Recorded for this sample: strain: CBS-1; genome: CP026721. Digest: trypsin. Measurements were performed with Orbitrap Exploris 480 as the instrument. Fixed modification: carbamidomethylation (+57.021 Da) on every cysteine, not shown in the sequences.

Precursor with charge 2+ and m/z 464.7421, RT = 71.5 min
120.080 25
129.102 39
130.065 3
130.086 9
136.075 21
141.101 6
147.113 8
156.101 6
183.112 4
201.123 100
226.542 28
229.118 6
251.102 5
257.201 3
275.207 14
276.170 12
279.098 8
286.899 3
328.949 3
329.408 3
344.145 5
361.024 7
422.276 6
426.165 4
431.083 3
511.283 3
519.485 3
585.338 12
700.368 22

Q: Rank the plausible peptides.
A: DIDYFKK (prob. 99%)

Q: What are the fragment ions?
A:
147.113 → y1+ +K
275.207 → y2+ +K
422.276 → y3+ +F
585.338 → y4+ +Y
700.368 → y5+ +D
229.118 → b2+ +DI
344.145 → b3+ +D
129.102 → y1-H2O+
130.086 → y1-NH3+
201.123 → a2+
251.102 → int DY-CO
276.170 → int FK
279.098 → int DY
426.165 → int DYF
120.080 → immonium F
136.075 → immonium Y